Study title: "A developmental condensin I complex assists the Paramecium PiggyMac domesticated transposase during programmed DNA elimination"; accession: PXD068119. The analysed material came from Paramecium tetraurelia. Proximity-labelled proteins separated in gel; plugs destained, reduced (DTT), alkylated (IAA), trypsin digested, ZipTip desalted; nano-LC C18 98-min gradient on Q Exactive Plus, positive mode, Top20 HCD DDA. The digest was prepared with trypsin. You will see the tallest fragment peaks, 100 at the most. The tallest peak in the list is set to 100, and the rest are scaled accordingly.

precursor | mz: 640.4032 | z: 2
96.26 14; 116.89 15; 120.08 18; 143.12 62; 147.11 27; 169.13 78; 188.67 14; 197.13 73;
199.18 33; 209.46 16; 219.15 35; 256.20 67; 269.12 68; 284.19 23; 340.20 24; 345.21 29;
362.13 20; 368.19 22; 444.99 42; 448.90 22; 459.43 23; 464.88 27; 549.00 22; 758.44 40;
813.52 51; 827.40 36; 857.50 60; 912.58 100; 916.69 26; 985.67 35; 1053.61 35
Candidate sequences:
1. ILPVVTLAQPTK: 0.90
Calculated mass: 1278.7911 Da
Precursor mass error: +0.6 ppm
Matched intensity: 19%
Backbone bonds with an ion: 5 of 11
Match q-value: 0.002
Protein match: RNA helicase (GSPATT00027577001, A0BDD2)
Protein positions: 642-653
Organism: Paramecium tetraurelia
Marked peaks: 147.11 y1; 345.21 y3; 758.44 y7; 857.50 y8; 1053.61 y10; 199.18 a2